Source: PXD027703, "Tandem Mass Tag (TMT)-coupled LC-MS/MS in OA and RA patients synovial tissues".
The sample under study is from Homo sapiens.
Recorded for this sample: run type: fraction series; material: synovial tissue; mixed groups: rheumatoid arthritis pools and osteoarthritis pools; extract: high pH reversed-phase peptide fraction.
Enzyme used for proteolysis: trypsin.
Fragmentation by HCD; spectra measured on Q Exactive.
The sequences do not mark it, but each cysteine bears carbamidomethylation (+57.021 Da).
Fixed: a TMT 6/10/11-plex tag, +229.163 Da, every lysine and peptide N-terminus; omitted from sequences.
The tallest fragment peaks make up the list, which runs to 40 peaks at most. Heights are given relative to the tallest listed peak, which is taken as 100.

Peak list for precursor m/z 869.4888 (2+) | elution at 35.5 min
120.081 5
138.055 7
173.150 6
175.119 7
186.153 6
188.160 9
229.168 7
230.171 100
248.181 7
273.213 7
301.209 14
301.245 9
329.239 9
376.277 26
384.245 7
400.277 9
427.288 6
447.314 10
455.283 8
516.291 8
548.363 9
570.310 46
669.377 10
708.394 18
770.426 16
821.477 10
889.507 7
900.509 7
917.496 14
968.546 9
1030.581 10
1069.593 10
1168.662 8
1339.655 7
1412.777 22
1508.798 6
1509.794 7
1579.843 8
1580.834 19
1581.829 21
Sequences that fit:
#1 PGADVTFICTAK (secure, 99%)
Mods: only the fixed ones; Precursor mass error: +5.4 ppm; Matched intensity: 61%; Cleavages seen: 10 of 11; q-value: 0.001; Protein: Basement membrane-specific heparan sulfate proteoglycan core protein (HSPG2, P98160); Protein's organism: Homo sapiens; Residues the ladder does not order: P1-G2
Marked peaks: 376.277 y1, 447.314 y2, 548.363 y3, 708.394 y4, 821.477 y5, 968.546 y6, 1069.593 y7, 1168.662 y8, 384.245 b2, 455.283 b3, 570.310 b4, 669.377 b5, 770.426 b6, 917.496 b7, 1030.581 b8, 427.288 a3, 120.081 immonium F, 230.171 tag ion